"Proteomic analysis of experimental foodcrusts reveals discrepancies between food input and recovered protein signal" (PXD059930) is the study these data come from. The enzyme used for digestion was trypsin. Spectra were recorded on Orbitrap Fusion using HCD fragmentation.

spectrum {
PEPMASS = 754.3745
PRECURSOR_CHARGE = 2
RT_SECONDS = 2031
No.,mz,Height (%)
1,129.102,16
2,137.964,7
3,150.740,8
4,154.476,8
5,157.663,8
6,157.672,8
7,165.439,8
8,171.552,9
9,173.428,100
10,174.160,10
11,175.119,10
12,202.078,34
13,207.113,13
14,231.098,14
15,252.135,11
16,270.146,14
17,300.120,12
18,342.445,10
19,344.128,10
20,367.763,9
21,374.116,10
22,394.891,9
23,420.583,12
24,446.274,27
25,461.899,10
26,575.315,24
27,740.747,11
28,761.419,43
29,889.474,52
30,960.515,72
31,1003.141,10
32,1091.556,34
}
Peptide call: VSTEMAQSVEGLTR, probability 99%
Molecular formula: C61H106N18O24S | Calculated mass: 1506.7348 Da | Matched intensity: 46% | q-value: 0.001 | Observed mass: 1506.734 Da | Order taken from the database: V1-E4, S8-V9, G11-T13
Matched peaks: 175.12 (y1) | 446.27 (y4) | 575.32 (y5) | 761.42 (y7) | 889.47 (y8) | 960.52 (y9) | 1091.56 (y10) | 270.15 (b3-H2O) | 231.10 (int. TE)